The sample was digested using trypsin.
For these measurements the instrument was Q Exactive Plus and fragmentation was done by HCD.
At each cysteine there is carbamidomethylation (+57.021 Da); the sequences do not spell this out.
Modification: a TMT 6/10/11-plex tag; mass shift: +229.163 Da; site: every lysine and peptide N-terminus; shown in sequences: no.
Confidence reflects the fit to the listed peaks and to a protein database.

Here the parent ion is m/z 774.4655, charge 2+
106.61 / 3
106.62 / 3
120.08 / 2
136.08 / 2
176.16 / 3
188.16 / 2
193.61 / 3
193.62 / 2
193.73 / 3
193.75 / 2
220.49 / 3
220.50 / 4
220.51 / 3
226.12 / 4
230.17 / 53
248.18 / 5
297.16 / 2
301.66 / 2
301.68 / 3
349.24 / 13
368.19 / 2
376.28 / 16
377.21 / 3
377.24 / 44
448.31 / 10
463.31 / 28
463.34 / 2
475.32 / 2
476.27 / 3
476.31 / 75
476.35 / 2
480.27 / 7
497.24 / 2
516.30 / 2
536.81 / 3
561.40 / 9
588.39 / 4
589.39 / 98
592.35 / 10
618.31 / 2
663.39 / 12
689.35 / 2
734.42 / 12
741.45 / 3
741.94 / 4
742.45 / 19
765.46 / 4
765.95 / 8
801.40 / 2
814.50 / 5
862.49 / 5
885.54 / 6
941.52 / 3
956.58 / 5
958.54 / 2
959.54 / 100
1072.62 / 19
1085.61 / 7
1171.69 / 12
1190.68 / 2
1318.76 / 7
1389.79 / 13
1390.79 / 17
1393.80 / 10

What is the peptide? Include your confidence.
1) FVLPQAAESK: near certain

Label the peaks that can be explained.
120.08,imm. F
226.12,int. PQ
230.17,tag ion
297.16,int. PQA
349.24,a1
368.19,int. PQAA
376.28,y1
377.24,b1
448.31,a2
463.31,y2
476.31,b2
480.27,y7(2+)
497.24,int. PQAAE
536.81,y8(2+)
561.40,a3
589.39,b3
592.35,y3
663.39,y4
734.42,y5
765.46,parent-H2O(2+)
765.95,parent-NH3(2+)
814.50,b5
862.49,y6
885.54,b6
941.52,y7-H2O
956.58,b7
959.54,y7
1072.62,y8
1085.61,b8
1171.69,y9

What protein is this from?
Flavin-dependent thymidylate synthase (thyX, A0A6P1ZKV8), residues 160 to 169.

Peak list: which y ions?
y1, y2, y3, y4, y5, y6, y7, y8 and y9.